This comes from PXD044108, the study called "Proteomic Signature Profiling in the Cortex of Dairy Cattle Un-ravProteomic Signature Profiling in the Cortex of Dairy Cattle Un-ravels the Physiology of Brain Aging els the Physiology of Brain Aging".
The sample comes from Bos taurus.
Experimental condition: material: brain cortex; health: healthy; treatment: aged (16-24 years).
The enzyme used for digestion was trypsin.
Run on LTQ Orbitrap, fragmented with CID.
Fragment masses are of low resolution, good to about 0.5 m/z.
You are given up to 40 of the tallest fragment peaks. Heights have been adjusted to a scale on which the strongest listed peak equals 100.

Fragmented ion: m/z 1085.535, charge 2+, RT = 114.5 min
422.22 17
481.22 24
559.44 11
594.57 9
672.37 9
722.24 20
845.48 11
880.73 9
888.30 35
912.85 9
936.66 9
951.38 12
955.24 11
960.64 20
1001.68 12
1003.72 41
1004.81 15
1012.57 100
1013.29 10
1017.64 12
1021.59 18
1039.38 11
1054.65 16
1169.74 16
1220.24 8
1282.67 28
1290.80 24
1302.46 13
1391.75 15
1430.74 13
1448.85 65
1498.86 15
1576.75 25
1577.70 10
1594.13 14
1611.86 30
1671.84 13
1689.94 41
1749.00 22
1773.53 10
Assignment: HLDDLKGTFAALSELHC[+57.0215]DK
Est. probability: 99%
Alternatives: none in contention
Theoretical neutral mass: 2169.0525 Da
Backbone bonds with an ion: 13 of 18
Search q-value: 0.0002
Species: Bos taurus
Measured neutral mass: 2169.055 Da
Residues whose order the peaks leave open: H1-L2, F9-A11, S13-E14
Peak annotations:
| m/z | ion |
|---|---|
| 422.22 | y3 |
| 481.22 | b4 |
| 559.44 | y4 |
| 594.57 | b5 |
| 672.37 | y5 |
| 722.24 | b6 |
| 845.48 | y15^2 |
| 880.73 | b8 |
| 888.30 | y7 |
| 955.24 | b17^2 |
| 960.64 | y17^2 |
| 1001.68 | y8 |
| 1003.72 | b18-H2O^2 |
| 1012.57 | b18^2 |
| 1054.65 | y9-H2O |
| 1169.74 | b11 |
| 1282.67 | b12 |
| 1290.80 | y11 |
| 1391.75 | y12 |
| 1430.74 | y13-H2O |
| 1448.85 | y13 |
| 1498.86 | b14 |
| 1576.75 | y14 |
| 1577.70 | y14 iso1 |
| 1611.86 | b15 |
| 1671.84 | y15-H2O |
| 1689.94 | y15 |
| 1749.00 | b16 |